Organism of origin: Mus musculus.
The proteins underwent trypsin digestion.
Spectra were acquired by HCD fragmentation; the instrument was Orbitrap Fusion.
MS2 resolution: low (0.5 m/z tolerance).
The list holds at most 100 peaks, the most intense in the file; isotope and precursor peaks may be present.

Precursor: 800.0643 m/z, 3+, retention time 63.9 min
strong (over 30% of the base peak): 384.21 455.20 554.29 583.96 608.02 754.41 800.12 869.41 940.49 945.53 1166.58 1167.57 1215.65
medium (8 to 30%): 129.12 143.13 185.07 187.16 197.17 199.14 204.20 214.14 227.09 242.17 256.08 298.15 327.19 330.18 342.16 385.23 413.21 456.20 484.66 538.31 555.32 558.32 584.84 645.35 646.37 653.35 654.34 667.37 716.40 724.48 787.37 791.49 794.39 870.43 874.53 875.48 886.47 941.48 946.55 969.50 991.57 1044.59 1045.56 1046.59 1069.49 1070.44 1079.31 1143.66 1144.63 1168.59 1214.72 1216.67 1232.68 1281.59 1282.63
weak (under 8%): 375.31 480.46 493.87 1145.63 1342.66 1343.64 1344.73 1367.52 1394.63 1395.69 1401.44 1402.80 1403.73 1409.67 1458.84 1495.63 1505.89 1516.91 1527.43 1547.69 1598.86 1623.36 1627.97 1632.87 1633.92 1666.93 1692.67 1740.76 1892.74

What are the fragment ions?
583.96 -> y10 2+, 1166.58 -> y10, 1167.57 -> y10 iso1, 940.49 -> y8, 869.41 -> y7, 608.02 -> b11-H2O 2+, 754.41 -> y6, 941.48 -> y8 iso1, 1069.49 -> y9, 214.14 -> a2, 1281.59 -> y11, 716.40 -> b6-NH3, 653.35 -> y17 3+, 1079.31 -> y19 2+, 794.39 -> precursor-H2O 3+, 538.31 -> y4, 1232.68 -> b11, 870.43 -> y7 iso1, 1070.44 -> y9 iso1, 1282.63 -> y11 iso1, 886.47 -> b8-NH3, 242.17 -> b2, 667.37 -> y5, 493.87 -> b9-H2O 2+, 375.31 -> y3, 1394.63 -> y12, 1395.69 -> y12 iso1, 1495.63 -> y13, 1458.84 -> b13

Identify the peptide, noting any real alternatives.
QLAEKYGLTLDPEADSEYLSR, 99%

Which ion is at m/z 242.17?
m/z 242.17 is b2: the first 2 residues (QL), charge 1+.

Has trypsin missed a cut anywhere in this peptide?
Cleavage was missed after K5, for a total of 1.